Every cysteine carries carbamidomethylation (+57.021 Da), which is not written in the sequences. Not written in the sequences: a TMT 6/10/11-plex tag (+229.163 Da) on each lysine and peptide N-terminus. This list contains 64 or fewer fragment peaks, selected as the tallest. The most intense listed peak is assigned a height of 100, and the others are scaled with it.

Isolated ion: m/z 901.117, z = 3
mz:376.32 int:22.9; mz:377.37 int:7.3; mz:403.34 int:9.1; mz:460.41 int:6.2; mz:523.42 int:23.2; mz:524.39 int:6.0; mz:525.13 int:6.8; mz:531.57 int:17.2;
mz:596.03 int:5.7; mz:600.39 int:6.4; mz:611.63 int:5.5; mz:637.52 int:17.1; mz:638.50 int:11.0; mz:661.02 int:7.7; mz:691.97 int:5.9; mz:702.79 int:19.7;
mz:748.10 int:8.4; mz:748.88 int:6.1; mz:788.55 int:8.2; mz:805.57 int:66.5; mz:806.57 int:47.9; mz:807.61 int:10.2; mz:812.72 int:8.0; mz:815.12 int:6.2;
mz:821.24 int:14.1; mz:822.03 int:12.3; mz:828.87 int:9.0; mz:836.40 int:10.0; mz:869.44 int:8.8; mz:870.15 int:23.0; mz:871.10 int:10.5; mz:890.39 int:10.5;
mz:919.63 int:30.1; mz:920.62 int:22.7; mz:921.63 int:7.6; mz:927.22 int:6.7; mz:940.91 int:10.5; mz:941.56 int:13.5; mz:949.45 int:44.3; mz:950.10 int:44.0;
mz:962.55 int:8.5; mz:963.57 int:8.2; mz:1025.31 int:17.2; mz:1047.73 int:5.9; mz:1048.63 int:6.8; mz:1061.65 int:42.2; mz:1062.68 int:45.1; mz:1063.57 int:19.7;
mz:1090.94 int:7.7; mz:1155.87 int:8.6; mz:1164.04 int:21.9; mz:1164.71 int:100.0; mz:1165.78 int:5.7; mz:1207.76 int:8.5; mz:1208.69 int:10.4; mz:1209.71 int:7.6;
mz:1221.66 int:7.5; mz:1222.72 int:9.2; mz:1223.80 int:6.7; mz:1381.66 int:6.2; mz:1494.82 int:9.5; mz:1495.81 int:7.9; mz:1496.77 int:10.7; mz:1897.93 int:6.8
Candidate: ALSTSCLVCCLCQNPANFK, 99%
Chemical formula: C108[13C]8H191N29[15N]2O34S4; Monoisotopic mass: 2700.3262 Da; Bond coverage: 12 of 18; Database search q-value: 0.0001; Precursor neutral mass: 2700.329 Da; Order not fixed by the main ion series: A1-C6, P15-A16
Peak assignments:
| m/z | ion |
|---|---|
| 805.57 | y5 |
| 1061.65 | b8 |
| 919.63 | y6 |
| 523.42 | y2 |
| 376.32 | y1 |
| 920.62 | y6 isotope |
| 531.57 | b8^2+ |
| 637.52 | y3 |
| 821.24 | y11^2+ |
| 1494.82 | b11 |
| 403.34 | y5^2+ |
| 962.55 | b7 |
| 1207.76 | y8 |
| 748.10 | b11^2+ |
| 788.55 | y5-17 |
| 1495.81 | b11 isotope |
| 661.02 | y9^2+ |
| 1221.66 | b9 |
| 377.37 | y1 isotope |
| 927.22 | y13^2+ |
| 1381.66 | b10 |
| 460.41 | y6^2+ |
| 1047.73 | y7 |
| 611.63 | b9^2+ |

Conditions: Organism: Homo sapiens. Protein cleavage by trypsin. MS instrument: Orbitrap Fusion Lumos | fragmentation: CID. Expect fragment mass errors of up to 0.5 m/z.